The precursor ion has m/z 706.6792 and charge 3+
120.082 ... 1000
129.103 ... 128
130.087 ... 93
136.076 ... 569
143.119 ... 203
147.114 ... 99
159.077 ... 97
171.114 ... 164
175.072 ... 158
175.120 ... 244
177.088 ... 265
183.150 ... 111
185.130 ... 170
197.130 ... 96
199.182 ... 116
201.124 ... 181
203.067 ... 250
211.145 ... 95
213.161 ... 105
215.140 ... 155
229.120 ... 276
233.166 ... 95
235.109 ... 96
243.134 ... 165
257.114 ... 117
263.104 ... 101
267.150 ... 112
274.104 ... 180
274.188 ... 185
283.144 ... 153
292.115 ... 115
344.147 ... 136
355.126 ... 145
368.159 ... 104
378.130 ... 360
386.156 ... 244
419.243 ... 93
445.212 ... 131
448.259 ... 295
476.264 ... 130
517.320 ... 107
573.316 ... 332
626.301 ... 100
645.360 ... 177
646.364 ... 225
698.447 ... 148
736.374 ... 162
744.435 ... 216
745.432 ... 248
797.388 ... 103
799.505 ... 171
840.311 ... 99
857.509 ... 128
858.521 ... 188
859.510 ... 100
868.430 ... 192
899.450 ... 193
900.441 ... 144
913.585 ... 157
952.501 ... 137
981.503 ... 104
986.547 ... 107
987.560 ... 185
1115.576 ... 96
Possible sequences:
1. M[Oxidation]FVTDDDLALLADSFPGFK [90%]
Modified residues: oxidation on M1
Mass error: +6.2 ppm
Share of listed intensity explained: 19%
Bonds covered: 6 of 18
Measured neutral mass: 2117.016 Da
Explained peaks: {"imm. F": 120.082, "y1-H2O": 129.103, "y1-NH3": 130.087, "y1": 147.114, "y4": 448.259, "y7": 797.388, "b7": 840.311, "y8": 868.430, "y9": 981.503}

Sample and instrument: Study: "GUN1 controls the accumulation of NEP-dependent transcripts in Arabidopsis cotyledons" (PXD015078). The sample is from Arabidopsis thaliana. Recorded for this sample: strain: Col-0; genotype: wild type; material: seedlings (cotyledons); treatment: lincomycin; time: 6 days after sowing; extract: soluble protein fraction. Proteins were cut into peptides with trypsin. Data acquired on Q Exactive.